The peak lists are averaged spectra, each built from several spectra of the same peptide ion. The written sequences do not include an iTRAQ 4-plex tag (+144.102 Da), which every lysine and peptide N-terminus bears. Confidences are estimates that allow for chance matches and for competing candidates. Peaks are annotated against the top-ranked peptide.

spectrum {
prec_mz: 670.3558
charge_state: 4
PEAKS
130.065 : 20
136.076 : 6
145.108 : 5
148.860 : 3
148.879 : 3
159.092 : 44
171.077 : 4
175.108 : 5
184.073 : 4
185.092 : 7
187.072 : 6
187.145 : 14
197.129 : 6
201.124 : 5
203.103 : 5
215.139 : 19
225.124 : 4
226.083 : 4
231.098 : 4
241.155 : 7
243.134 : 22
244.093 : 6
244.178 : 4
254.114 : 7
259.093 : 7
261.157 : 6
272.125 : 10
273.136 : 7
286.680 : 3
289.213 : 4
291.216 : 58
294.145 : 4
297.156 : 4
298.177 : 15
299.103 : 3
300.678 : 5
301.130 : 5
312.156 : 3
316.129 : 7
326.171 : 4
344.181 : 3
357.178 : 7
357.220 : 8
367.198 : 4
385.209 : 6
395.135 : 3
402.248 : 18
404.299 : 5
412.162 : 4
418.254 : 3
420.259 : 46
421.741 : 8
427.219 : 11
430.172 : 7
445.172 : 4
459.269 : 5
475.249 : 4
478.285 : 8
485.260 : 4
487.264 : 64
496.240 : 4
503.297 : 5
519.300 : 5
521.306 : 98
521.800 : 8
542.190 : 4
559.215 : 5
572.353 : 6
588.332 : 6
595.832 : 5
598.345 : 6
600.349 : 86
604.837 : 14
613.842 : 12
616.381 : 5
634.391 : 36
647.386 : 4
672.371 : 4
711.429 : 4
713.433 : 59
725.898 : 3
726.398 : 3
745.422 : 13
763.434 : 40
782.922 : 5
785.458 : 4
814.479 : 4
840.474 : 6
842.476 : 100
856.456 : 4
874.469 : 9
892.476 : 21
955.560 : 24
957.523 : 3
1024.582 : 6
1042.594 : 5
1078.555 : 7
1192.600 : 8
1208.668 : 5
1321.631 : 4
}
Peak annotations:
291.216 → y1 +K
420.259 → y2 +E
521.306 → y3 +T
261.157 → y3 2+
634.391 → y4 +L
763.434 → y5 +E
892.476 → y6 +E
1078.555 → y7 +W
1192.600 → y8 +N
1321.631 → y9 +E
244.178 → b1 +V
487.264 → b3 +NE
600.349 → b4 +I
713.433 → b5 +L
842.476 → b6 +E
955.560 → b7 +L
1042.594 → b8 +S
402.248 → y2-H2O
503.297 → y3-H2O
616.381 → y4-H2O
745.422 → y5-H2O
874.469 → y6-H2O
1024.582 → b8-H2O
459.269 → a3
572.353 → a4
814.479 → a6
175.108 → int(TT-CO)
185.092 → int(TT-H2O)
187.145 → int(TI-CO)
197.129 → int(TI-H2O)
201.124 → int(LS)
203.103 → int(TT)
215.139 → int(TI)
225.124 → int(EI-H2O)
226.083 → int(NE-H2O)
231.098 → int(TE)
243.134 → int(EI)
244.093 → int(NE)
259.093 → int(EE)
273.136 → int(NW-CO)
301.130 → int(NW)
316.129 → int(WE)
326.171 → int(TIE-H2O)
344.181 → int(TIE)
357.178 → int(NEI)
412.162 → int(ENW-H2O)
430.172 → int(ENW)
445.172 → int(WEE)
485.260 → int(EILE)
559.215 → int(ENWE)
159.092 → immonium W
145.108 → intact tag
Suggested sequence: VNEILELSTTIENWEELTEK (confidence 0.99)
PTMs: only the fixed ones
Molecular formula: C113[13C]6H192N26[15N]2O41
Calculated monoisotopic mass: 2677.3942 Da
Intensity explained: 77%
Cleavages seen: 16 of 19

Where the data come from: The material is from Plasmodium falciparum. Peptides were fragmented with HCD.